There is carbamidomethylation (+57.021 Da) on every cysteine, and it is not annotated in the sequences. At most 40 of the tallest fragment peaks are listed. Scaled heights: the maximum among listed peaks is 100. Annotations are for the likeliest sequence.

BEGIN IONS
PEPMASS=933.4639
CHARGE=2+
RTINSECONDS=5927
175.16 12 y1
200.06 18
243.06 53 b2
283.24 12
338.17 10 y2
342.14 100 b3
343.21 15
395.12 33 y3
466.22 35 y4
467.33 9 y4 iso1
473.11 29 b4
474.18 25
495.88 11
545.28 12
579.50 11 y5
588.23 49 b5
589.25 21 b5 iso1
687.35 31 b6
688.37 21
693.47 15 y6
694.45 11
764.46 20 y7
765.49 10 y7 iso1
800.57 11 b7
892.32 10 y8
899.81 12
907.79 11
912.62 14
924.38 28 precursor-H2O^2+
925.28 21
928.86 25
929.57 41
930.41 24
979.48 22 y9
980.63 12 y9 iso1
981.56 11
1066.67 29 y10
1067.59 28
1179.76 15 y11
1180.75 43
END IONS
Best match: [+43.0058]-AQVMDVLSSQANLAGYR
Confidence: very likely
Mods: carbamylation on the N-terminus
Molecular formula: C78H128N24O27S
Monoisotopic mass: 1864.9101 Da
Precursor mass error: +1.7 ppm
Share of listed intensity explained: 61%
Residues the ladder does not order: A1-Q2

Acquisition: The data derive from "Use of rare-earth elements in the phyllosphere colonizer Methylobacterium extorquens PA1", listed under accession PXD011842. This sample is of Methylorubrum extorquens PA1 origin. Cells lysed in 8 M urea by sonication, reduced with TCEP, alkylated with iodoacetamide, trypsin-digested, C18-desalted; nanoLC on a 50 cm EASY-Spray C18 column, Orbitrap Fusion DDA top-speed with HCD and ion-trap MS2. Conditions of this sample: strain: PA1; material: bacterial cells; setting: in planta (Arabidopsis thaliana phyllosphere). Peptides were produced with trypsin as the protease. Instrument: Orbitrap Fusion, HCD. Fragments were measured at unit resolution, so match them within 0.5 m/z.